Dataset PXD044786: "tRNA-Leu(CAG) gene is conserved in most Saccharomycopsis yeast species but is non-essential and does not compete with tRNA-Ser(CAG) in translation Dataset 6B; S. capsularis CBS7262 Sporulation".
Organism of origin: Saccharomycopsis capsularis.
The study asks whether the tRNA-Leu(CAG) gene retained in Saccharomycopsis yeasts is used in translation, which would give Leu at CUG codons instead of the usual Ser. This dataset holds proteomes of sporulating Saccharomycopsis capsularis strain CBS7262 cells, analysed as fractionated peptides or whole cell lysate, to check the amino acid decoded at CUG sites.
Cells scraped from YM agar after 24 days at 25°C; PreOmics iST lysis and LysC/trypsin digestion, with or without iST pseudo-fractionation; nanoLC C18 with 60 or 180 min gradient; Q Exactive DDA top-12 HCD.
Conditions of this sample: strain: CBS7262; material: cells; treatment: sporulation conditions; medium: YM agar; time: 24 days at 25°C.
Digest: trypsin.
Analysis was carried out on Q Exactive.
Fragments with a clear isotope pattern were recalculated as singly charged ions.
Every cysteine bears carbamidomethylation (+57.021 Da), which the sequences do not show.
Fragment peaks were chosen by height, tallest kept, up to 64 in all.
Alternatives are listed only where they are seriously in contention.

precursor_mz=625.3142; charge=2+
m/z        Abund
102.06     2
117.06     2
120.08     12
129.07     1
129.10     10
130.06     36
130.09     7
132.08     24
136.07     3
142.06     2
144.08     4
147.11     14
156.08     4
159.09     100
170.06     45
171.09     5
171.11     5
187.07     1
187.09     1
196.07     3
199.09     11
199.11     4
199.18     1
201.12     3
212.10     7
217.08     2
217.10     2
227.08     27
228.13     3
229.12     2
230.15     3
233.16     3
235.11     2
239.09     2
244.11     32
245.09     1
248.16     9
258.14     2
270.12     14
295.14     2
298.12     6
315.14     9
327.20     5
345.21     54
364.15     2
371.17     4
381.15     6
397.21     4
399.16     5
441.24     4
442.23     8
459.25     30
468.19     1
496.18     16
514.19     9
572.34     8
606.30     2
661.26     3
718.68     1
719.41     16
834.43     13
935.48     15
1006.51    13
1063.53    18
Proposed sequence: WGATDFINPTK [99%]
Calculated monoisotopic mass: 1248.6139 Da
Precursor mass error: -0.0 ppm
Explained intensity: 61%
Bonds covered: 10 of 10
Measured neutral mass: 1248.614 Da
Order taken from the database: none
Peak identities: {"120.08": "immonium F", "129.07": "int GA", "129.10": "y1-H2O", "130.09": "y1-NH3", "147.11": "y1", "159.09": "immonium W", "171.11": "int PT-CO", "199.11": "int PT", "212.10": "int NP", "217.08": "int TD", "228.13": "int IN", "230.15": "y2-H2O", "244.11": "b2", "248.16": "y2", "315.14": "b3", "327.20": "y3-H2O", "345.21": "y3", "364.15": "int TDF", "441.24": "y4-H2O", "442.23": "y4-NH3", "459.25": "y4", "572.34": "y5", "719.41": "y6", "834.43": "y7", "935.48": "y8", "1006.51": "y9", "1063.53": "y10"}